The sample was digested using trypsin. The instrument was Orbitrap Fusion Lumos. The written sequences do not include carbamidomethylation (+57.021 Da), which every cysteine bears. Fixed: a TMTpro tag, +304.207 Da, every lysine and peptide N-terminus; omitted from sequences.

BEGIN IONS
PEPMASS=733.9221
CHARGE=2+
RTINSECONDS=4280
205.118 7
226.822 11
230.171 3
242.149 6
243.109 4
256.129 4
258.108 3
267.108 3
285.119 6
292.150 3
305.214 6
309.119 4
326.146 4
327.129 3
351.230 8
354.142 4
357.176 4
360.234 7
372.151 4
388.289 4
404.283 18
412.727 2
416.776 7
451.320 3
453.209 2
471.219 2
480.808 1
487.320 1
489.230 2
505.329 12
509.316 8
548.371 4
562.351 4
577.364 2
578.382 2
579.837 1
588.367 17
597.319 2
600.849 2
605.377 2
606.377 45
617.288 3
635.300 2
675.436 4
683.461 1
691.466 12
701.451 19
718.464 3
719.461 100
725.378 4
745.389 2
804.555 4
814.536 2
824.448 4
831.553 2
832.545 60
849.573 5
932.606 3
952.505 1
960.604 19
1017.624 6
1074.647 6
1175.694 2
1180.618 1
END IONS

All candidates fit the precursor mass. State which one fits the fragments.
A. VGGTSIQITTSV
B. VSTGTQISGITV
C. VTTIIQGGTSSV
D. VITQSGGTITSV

VTTIIQGGTSSV, candidate C.

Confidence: 99%
Annotated peaks: 205.118 y2 | 242.149 int(IQ) | 243.109 int(QGG) | 292.150 y3 | 305.214 tag ion | 404.283 b1 | 487.320 b2-H2O | 489.230 y6-H2O | 505.329 b2 | 578.382 a3 | 588.367 b3-H2O | 606.377 b3 | 617.288 y7-H2O | 635.300 y7 | 691.466 a4 | 701.451 b4-H2O | 719.461 b4 | 804.555 a5 | 814.536 b5-H2O | 832.545 b5 | 932.606 a6 | 960.604 b6 | 1017.624 b7 | 1074.647 b8 | 1175.694 b9